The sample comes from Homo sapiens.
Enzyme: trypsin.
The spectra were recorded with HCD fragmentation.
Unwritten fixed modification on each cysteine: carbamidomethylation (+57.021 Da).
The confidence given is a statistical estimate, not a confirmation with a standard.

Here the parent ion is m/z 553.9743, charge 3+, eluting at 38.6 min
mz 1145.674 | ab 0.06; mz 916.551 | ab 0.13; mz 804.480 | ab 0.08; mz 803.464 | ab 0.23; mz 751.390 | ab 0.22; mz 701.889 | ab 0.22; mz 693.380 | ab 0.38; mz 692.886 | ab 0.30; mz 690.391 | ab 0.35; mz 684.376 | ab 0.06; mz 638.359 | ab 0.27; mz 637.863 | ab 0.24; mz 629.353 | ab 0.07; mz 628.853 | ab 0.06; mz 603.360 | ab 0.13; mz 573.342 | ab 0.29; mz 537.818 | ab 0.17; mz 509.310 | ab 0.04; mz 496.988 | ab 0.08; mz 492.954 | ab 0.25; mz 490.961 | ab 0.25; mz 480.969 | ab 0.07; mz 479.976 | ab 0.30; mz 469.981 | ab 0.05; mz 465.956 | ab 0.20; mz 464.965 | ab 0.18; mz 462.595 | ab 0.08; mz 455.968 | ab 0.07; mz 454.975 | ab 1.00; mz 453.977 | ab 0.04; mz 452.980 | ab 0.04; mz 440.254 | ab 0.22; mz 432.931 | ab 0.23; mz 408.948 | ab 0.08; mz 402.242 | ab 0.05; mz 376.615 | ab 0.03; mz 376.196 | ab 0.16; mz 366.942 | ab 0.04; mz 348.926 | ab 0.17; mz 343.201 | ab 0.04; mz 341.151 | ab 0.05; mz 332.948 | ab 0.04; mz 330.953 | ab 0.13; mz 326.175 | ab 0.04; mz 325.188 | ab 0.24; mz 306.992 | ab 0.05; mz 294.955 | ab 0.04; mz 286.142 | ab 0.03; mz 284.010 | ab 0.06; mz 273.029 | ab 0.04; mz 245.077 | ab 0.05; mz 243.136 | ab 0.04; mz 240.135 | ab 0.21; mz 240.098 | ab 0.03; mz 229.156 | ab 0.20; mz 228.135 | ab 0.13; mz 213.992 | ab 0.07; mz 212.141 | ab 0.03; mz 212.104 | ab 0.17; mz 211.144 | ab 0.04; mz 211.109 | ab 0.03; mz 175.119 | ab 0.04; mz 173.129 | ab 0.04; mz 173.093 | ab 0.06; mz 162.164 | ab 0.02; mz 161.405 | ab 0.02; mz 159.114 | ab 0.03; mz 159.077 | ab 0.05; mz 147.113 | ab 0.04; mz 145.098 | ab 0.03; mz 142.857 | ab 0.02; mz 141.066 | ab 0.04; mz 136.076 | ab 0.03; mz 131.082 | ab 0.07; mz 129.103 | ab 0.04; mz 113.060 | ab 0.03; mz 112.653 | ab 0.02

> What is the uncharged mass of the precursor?
1658.901 Da [(m/z − 1.00728) × 3].

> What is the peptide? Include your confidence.
GTVQEAGTLLSSKNVR (confidence 0.99)

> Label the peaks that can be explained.
* 131.082 = a2
* 141.066 = b2-H2O
* 159.077 = b2
* 175.119 = y1
* 240.135 = b3-H2O
* 343.201 = int(AGTL)
* 402.242 = y7(2+)
* 509.310 = y9(2+)
* 537.818 = y10(2+)
* 573.342 = y11(2+)
* 603.360 = y5
* 628.853 = y12-H2O(2+)
* 629.353 = y12-NH3(2+)
* 637.863 = y12(2+)
* 638.359 = y12(2+)+i
* 690.391 = y6
* 692.886 = y13-H2O(2+)
* 693.380 = y13-NH3(2+)
* 701.889 = y13(2+)
* 916.551 = y8
* 1145.674 = y11

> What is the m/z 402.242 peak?
At m/z 402.242 the ion is y7(2+), which denotes the last 7 residues (LSSKNVR), charge 2+.

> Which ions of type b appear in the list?
b2.

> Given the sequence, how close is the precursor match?
Calculated m/z: 553.9723; error: +3.6 ppm.

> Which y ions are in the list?
y1, y5, y6, y7, y8, y9, y10, y11, y12 and y13.